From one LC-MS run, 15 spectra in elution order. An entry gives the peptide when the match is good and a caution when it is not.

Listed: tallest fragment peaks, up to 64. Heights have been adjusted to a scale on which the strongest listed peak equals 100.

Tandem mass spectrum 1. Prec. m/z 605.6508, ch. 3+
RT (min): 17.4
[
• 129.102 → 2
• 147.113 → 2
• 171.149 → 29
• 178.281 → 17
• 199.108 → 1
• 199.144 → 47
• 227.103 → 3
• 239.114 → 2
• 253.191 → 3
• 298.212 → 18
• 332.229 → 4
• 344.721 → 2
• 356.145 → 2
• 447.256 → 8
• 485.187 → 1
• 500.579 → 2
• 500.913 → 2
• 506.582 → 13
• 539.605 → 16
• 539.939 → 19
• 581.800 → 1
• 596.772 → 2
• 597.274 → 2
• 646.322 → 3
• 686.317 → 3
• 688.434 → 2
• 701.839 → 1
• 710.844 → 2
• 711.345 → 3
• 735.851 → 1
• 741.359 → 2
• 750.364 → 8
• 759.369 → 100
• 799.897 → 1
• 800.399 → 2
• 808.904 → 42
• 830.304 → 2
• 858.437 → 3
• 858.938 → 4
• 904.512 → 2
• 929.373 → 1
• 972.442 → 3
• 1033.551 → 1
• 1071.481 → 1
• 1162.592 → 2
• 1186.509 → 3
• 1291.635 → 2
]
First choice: no peptide assigned

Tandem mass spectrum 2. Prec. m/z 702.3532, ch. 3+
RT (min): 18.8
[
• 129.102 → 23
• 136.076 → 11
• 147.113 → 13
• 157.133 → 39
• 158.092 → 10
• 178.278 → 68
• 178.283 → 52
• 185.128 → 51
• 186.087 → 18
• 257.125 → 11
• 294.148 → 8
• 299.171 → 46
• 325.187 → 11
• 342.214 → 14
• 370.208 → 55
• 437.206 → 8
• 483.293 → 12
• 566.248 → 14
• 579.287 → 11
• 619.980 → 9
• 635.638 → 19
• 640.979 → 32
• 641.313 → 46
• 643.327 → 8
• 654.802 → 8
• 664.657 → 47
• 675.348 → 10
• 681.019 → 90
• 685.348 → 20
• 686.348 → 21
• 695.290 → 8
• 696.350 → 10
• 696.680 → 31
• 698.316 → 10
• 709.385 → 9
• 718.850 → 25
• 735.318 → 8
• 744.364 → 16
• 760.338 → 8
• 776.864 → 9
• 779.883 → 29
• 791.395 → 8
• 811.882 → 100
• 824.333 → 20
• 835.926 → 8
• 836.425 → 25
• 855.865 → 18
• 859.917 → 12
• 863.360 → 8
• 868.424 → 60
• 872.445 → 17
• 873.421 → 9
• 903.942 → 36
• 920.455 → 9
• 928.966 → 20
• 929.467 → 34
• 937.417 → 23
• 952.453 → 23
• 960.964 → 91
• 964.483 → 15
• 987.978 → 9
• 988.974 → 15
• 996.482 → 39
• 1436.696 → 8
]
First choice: unknown

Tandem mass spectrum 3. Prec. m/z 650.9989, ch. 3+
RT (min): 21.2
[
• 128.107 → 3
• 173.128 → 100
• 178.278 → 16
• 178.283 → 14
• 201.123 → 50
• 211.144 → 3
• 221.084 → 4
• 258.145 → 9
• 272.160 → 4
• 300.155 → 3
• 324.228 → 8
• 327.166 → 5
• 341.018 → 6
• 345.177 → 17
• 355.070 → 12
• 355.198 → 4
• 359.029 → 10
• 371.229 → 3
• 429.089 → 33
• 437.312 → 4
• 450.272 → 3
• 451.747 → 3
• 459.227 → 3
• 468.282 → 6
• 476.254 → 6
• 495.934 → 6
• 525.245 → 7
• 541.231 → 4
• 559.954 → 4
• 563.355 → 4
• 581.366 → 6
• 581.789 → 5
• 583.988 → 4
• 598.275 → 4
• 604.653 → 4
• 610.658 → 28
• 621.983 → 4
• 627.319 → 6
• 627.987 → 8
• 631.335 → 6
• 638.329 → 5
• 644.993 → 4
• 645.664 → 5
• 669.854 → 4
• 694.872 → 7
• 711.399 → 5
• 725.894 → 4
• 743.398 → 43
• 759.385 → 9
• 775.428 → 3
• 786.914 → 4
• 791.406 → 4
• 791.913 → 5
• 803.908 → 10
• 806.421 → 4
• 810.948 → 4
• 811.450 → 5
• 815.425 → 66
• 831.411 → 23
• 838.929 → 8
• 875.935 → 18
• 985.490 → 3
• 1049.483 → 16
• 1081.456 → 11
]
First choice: no confident match

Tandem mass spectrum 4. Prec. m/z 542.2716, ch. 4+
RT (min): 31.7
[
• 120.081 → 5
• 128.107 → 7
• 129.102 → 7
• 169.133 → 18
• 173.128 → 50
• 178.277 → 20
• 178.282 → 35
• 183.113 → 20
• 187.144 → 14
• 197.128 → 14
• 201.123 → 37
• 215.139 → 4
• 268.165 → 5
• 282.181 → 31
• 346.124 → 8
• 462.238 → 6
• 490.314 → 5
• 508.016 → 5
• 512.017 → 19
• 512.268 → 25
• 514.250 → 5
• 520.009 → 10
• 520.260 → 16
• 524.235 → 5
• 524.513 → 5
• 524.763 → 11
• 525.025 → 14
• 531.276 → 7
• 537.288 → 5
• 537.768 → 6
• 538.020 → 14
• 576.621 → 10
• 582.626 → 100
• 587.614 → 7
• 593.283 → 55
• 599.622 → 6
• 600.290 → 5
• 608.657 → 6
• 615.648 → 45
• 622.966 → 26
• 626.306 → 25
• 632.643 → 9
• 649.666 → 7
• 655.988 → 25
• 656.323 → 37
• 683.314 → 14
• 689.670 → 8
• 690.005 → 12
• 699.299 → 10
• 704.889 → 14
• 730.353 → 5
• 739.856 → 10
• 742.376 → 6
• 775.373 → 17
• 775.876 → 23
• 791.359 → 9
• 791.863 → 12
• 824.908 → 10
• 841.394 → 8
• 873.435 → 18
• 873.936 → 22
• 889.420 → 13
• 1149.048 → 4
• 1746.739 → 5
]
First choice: unknown

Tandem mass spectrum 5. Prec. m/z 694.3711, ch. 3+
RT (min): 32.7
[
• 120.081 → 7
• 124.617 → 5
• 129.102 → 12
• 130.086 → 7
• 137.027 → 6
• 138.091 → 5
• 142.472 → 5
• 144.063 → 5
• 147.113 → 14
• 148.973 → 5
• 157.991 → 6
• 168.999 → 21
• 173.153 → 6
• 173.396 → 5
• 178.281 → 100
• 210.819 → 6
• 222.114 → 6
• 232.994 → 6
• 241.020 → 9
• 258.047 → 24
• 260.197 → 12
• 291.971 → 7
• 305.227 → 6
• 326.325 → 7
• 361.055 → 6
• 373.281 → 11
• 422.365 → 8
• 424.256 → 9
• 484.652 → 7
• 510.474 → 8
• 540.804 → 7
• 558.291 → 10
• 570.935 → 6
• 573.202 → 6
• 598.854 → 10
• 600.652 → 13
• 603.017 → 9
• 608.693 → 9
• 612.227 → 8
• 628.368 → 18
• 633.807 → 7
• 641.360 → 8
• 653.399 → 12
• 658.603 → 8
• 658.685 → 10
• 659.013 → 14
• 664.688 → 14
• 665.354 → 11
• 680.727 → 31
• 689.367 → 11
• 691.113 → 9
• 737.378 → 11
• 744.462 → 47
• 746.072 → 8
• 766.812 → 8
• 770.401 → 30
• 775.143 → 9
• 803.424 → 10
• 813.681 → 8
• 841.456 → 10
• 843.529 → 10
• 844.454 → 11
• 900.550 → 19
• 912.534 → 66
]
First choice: no reliable match

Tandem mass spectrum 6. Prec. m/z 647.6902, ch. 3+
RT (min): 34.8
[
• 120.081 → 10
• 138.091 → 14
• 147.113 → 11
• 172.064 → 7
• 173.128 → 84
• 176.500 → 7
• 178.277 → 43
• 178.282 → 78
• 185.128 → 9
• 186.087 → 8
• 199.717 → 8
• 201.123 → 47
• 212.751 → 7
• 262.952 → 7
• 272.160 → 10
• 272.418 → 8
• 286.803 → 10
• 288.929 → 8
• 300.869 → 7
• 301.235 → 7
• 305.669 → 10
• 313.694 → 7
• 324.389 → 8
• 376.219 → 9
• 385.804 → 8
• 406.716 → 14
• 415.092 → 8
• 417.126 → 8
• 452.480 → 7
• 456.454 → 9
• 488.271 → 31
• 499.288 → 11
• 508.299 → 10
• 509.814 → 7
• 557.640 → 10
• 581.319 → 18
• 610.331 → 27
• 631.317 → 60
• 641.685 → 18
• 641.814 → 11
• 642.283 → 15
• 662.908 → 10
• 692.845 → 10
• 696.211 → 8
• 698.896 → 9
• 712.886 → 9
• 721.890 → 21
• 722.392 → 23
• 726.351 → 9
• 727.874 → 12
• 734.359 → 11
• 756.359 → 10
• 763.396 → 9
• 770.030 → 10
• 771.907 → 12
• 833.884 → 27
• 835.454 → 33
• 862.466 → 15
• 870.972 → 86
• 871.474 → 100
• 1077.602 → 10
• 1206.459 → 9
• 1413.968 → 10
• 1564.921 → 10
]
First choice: unidentified

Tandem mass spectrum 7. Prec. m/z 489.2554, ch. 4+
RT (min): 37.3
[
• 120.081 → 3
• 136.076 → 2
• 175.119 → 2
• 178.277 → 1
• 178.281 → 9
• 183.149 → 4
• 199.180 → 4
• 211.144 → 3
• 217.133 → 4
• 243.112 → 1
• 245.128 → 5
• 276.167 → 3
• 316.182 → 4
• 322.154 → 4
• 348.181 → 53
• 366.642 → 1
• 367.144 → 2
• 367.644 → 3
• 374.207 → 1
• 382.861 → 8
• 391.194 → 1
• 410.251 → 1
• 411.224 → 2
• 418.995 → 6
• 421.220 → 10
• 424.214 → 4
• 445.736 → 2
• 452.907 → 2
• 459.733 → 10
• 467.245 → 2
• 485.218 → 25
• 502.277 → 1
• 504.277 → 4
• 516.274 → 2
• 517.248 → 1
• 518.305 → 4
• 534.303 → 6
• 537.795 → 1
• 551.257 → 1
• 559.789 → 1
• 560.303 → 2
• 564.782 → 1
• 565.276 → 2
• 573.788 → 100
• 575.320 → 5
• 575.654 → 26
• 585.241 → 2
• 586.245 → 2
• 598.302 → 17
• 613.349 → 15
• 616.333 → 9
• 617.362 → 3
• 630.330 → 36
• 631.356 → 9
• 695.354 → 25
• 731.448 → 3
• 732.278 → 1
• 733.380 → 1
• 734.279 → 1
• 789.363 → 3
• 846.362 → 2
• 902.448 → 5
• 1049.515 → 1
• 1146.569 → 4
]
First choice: PFITHHNALDIPLYM[+15.9949]R
Confidence: fairly confident, 90%
Fragment ions:
* 120.081 = imm F
* 136.076 = imm Y
* 175.119 = y1
* 183.149 = internal IP-CO
* 211.144 = internal IP
* 217.133 = a2
* 243.112 = y3++
* 245.128 = b2
* 316.182 = y5-CH4SO++
* 322.154 = y2
* 348.181 = y5++
* 374.207 = internal PLY
* 382.861 = b10+++
* 421.220 = y3-CH4SO
* 424.214 = b7++
* 452.907 = b12+++
* 459.733 = b8++
* 485.218 = y3
* 516.274 = b9++
* 534.303 = y4-CH4SO
* 564.782 = b10-H2O++
* 565.276 = b10-NH3++
* 573.788 = b10++
* 598.302 = y4
* 630.330 = b11++
* 631.356 = y5-CH4SO
* 695.354 = y5
* 733.380 = b6
* 1146.569 = b10

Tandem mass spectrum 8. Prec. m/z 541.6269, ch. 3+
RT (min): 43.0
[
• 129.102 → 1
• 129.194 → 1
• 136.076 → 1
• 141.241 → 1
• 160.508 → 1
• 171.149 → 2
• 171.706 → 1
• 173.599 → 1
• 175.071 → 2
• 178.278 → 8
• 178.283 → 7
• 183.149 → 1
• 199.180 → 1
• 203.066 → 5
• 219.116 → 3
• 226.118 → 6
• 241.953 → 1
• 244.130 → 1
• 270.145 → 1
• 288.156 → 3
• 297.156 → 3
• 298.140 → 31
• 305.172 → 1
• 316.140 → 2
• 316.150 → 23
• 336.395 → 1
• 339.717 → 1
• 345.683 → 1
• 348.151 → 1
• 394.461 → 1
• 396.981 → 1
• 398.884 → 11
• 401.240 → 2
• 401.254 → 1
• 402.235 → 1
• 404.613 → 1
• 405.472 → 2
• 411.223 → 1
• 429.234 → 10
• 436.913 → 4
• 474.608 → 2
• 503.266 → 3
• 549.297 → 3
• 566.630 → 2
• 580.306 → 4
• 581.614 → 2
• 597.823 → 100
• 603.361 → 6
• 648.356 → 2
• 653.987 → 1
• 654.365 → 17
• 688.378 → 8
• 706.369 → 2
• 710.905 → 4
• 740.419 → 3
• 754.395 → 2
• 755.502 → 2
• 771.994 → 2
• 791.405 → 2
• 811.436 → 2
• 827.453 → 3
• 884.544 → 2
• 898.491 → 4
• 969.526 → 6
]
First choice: SEVIFNGRTMKVNK
Confidence: tentative, 45%
Not ruled out: something unlisted (tentative, 55%)
Fragment ions:
* 129.102 = y1-H2O
* 244.130 = y2-NH3
* 288.156 = a3
* 298.140 = b3-H2O
* 316.150 = b3
* 401.240 = a4
* 411.223 = b4-H2O
* 429.234 = b4
* 597.823 = y10++
* 654.365 = y11++

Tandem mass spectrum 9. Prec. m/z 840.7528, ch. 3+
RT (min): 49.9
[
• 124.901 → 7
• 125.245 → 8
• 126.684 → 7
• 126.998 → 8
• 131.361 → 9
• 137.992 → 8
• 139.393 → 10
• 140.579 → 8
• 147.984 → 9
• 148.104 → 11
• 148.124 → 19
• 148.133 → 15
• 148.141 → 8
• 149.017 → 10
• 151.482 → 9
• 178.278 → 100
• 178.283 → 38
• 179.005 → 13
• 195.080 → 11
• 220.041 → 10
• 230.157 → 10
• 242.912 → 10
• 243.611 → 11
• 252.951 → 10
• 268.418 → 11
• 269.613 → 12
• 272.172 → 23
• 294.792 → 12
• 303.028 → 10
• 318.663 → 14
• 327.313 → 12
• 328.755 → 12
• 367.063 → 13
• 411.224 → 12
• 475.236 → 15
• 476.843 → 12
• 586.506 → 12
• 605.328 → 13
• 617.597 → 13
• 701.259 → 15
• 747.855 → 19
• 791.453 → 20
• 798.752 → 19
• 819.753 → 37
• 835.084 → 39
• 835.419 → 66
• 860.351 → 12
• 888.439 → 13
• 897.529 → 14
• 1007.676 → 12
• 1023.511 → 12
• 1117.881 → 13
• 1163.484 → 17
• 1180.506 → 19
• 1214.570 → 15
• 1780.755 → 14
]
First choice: no confident match

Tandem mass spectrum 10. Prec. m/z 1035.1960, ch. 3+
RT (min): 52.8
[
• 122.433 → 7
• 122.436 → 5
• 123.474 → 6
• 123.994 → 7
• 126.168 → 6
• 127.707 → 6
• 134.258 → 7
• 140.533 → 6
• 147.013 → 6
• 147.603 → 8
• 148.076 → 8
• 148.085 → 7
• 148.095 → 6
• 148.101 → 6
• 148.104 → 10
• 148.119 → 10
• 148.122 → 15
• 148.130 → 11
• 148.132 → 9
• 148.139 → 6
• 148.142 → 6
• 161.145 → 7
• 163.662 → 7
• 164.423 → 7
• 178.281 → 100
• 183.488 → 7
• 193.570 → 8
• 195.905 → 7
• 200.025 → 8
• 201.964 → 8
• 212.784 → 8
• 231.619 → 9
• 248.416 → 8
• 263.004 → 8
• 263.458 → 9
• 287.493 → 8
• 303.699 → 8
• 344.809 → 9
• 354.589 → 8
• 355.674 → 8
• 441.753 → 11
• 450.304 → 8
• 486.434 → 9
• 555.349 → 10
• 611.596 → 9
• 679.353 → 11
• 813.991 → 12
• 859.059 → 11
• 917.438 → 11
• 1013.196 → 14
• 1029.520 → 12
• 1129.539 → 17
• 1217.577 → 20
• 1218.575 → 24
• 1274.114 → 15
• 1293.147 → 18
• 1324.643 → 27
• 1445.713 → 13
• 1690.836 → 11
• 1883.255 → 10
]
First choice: none found

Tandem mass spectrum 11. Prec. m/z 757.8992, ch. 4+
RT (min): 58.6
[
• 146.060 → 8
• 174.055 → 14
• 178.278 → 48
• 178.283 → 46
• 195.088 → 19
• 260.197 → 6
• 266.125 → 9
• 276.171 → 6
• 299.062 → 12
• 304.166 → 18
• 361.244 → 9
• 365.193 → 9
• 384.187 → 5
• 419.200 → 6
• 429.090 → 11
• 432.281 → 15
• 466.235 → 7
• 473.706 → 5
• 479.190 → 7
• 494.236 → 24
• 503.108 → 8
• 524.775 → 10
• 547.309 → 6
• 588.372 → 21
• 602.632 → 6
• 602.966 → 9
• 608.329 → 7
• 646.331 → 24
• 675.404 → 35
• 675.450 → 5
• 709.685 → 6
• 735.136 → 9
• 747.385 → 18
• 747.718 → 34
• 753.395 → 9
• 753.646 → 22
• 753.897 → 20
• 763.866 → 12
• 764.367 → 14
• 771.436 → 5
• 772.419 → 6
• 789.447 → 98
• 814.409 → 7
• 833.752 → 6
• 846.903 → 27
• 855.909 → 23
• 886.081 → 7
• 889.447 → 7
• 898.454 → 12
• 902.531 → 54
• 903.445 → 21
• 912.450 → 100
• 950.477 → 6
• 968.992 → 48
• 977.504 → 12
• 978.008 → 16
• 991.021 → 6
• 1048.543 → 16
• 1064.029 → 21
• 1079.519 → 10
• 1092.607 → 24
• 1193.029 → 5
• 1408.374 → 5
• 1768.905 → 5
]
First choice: unidentified

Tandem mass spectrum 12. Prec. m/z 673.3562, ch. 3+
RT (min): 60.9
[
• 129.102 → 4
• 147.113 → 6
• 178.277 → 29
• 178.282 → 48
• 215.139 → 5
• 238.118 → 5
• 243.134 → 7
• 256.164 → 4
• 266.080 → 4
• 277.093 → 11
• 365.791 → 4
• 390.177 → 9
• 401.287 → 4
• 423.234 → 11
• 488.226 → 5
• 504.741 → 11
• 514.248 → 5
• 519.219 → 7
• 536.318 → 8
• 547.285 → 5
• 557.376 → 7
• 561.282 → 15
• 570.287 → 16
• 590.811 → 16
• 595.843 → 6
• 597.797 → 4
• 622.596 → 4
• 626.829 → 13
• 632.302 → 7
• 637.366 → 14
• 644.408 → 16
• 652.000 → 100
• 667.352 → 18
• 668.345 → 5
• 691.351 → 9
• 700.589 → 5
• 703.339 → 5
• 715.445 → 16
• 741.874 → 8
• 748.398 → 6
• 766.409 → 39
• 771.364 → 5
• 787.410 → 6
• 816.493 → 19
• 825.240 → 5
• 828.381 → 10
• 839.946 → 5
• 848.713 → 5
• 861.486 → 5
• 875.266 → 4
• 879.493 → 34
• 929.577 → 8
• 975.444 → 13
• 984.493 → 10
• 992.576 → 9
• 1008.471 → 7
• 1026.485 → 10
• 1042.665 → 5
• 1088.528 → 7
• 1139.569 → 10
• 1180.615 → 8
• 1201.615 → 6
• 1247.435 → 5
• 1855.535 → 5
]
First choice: not identified

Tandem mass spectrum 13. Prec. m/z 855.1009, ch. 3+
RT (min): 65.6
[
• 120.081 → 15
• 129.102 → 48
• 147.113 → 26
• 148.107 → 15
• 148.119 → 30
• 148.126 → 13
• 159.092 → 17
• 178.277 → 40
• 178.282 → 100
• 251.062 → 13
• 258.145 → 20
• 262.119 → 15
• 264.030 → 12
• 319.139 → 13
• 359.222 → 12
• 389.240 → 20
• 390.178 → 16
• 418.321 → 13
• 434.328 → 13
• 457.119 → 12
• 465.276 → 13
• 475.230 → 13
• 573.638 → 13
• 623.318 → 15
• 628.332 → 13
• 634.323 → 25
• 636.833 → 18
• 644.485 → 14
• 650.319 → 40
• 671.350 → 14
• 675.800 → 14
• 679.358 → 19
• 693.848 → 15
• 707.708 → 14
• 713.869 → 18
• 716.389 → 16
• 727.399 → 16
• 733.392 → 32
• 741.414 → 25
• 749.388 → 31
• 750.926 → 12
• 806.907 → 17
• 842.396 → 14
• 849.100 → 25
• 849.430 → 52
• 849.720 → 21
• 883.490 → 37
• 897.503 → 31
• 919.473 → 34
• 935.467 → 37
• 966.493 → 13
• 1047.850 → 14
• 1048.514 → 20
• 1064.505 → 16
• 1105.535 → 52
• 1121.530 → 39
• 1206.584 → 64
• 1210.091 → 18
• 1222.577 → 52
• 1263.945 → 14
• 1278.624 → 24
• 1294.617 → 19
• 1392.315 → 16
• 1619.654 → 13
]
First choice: not identified

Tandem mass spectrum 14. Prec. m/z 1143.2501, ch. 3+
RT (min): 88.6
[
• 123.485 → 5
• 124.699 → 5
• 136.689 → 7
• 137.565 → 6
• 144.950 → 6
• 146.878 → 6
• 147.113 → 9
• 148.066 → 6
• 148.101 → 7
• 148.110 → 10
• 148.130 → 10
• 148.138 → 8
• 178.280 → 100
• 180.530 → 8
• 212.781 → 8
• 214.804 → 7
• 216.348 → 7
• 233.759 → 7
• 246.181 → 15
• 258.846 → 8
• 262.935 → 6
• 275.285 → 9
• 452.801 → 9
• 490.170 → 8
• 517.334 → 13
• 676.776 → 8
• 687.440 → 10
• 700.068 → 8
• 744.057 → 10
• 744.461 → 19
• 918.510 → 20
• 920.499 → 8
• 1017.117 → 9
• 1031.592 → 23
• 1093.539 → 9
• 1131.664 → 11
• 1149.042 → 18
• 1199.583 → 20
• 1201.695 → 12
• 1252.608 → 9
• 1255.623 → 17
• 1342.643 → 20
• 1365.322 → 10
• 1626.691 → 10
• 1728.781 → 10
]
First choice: unassigned

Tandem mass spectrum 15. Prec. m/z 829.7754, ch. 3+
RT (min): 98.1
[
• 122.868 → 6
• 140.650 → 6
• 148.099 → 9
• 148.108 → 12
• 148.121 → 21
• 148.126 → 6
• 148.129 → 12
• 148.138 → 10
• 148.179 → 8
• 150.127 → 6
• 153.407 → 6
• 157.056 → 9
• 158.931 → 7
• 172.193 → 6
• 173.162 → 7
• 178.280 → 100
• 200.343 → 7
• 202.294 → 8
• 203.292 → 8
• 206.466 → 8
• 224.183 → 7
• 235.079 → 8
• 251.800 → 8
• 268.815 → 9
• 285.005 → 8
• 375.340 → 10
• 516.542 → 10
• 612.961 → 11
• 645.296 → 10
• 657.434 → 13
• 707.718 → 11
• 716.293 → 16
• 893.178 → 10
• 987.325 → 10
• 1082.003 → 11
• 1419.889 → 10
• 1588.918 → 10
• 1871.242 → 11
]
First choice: no peptide assigned

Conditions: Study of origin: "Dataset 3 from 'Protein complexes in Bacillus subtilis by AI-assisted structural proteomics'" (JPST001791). The biological source of the sample is Bacillus subtilis subsp. subtilis str. 168. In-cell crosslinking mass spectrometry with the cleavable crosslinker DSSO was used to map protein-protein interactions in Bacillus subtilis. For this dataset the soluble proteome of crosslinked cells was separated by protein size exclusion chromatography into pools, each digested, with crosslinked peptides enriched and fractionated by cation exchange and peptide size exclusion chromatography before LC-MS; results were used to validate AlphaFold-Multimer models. Digestion of the proteins employed trypsin. Acquisition instrument: Orbitrap Fusion Lumos.